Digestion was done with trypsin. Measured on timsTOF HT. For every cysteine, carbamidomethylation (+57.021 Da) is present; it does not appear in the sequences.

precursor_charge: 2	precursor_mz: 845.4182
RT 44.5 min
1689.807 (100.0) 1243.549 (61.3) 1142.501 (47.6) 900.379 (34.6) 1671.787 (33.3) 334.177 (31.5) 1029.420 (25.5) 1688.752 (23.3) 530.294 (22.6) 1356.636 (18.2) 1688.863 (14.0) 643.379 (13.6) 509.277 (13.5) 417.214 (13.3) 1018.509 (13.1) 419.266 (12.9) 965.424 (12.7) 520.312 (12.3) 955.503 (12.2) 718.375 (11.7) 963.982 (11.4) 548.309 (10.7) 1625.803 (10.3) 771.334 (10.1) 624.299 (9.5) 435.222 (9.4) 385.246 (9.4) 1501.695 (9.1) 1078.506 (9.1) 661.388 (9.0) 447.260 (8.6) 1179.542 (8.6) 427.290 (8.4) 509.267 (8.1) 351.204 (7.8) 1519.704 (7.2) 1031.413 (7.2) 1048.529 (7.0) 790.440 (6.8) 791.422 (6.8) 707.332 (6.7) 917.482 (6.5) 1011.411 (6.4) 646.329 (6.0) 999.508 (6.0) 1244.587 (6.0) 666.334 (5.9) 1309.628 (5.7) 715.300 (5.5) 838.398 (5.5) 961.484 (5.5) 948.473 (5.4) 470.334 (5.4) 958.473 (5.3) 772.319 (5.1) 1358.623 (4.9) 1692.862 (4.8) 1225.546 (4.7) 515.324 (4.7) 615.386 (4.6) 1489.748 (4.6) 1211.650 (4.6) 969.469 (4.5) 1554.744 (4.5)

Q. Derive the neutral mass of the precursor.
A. First m/z − 1.00728, then × 2: 1688.822 Da.

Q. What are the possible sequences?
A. IGYLTLEEM(+15.99)DGTFGK
Match confidence: fairly confident
Other candidates: -

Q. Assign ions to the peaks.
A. 351.204 = y3, 509.277 = y5, 624.299 = y6, 771.334 = y7, 900.379 = y8, 1029.420 = y9, 1142.501 = y10, 1243.549 = y11, 1356.636 = y12, 1519.704 = y13, 334.177 = b3, 447.260 = b4, 548.309 = b5, 661.388 = b6, 790.440 = b7, 435.222 = y4-NH3, 707.332 = y7-CH4SO, 965.424 = y9-CH4SO, 1011.411 = y9-H2O, 1078.506 = y10-CH4SO, 1225.546 = y11-H2O, 1501.695 = y13-H2O, 530.294 = b5-H2O, 643.379 = b6-H2O, 419.266 = a4, 520.312 = a5, 1689.807 = precursor